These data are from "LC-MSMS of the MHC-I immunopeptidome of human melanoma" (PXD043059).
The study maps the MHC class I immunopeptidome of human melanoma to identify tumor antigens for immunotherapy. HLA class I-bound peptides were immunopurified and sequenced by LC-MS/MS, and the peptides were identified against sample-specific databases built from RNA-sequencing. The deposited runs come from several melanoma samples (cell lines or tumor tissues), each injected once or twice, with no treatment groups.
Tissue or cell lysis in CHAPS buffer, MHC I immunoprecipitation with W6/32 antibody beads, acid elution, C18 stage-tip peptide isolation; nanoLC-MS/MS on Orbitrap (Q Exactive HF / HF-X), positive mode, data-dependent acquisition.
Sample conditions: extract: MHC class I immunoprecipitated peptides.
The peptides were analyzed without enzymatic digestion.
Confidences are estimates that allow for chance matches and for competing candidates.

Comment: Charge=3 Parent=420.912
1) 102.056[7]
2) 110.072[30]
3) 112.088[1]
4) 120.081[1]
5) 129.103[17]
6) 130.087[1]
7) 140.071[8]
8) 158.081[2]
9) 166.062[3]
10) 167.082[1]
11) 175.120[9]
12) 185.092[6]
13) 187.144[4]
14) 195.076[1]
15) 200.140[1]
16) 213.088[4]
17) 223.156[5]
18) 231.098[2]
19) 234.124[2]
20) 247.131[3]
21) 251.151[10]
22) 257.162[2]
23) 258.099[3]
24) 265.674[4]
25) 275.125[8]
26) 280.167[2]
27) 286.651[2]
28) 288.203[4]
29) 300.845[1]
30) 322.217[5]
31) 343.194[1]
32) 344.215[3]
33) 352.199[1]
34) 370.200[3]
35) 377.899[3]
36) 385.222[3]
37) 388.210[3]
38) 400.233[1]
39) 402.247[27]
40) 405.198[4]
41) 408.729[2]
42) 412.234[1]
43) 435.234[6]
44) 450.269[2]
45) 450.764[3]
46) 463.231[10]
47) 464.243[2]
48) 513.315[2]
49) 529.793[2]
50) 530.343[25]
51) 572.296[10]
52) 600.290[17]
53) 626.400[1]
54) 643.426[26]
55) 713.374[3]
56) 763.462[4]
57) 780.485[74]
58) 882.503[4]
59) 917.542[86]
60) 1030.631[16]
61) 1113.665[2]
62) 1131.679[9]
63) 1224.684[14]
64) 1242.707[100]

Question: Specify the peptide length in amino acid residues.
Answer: 10 residues in total.

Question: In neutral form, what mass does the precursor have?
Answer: 1259.714 Da, i.e. (m/z − 1.00728) × 3.

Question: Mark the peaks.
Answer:
mz,ion
102.056,a1
110.072,immonium H
112.088,immonium R-NH3
175.120,y1
213.088,b2-H2O
223.156,int(IH-CO)
231.098,b2
247.131,int(HH-CO)
251.151,int(IH)
257.162,y4-NH3(2+)
265.674,y4(2+)
275.125,int(HH)
288.203,y2
322.217,y5(2+)
344.215,y8(3+)
352.199,int(TIH)
377.899,y9(3+)
385.222,y3-NH3
388.210,int(IHH)
402.247,y3
450.764,y7-NH3(2+)
463.231,b4-H2O
513.315,y4-NH3
530.343,y4
600.290,b5-H2O
626.400,y5-NH3
643.426,y5
713.374,b6-H2O
763.462,y6-NH3
780.485,y6
917.542,y7
1030.631,y8
1113.665,y9-H2O
1131.679,y9

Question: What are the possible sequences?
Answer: ETIHHLKNLR
Probability correct: 99%